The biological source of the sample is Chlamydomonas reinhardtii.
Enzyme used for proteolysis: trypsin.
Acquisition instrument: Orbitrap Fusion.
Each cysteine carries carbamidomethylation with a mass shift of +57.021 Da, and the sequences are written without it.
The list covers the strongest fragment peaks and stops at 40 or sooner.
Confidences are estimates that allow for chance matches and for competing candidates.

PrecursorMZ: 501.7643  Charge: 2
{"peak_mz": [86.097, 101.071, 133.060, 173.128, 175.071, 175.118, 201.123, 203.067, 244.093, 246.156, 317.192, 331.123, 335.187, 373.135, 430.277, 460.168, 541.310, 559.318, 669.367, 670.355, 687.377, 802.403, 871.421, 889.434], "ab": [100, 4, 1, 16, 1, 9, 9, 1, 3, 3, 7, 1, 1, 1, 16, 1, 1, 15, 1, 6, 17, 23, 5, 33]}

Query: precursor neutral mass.
1001.514 Da; that is (m/z − 1.00728) times 2.

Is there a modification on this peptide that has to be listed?
No, there is none to report.

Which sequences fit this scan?
ISDQELAAR
Estimated probability: 99%

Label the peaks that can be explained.
immonium L/I = 86.10; immonium Q = 101.07; a2 = 173.13; internal-SD-CO = 175.07; y1 = 175.12; b2 = 201.12; internal-SD = 203.07; internal-DQ = 244.09; y2 = 246.16; y3 = 317.19; internal-SDQ = 331.12; y6-H2O++ = 335.19; internal-DQE = 373.14; y4 = 430.28; internal-SDQE = 460.17; y5-H2O = 541.31; y5 = 559.32; y6-H2O = 669.37; y6-NH3 = 670.36; y6 = 687.38; y7 = 802.40; y8-H2O = 871.42; y8 = 889.43

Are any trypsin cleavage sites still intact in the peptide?
Missed cleavages: none.

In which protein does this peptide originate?
dihydroxy-acid dehydratase (CHLRE_03g206600v5, A8IX80), residues 562 to 570.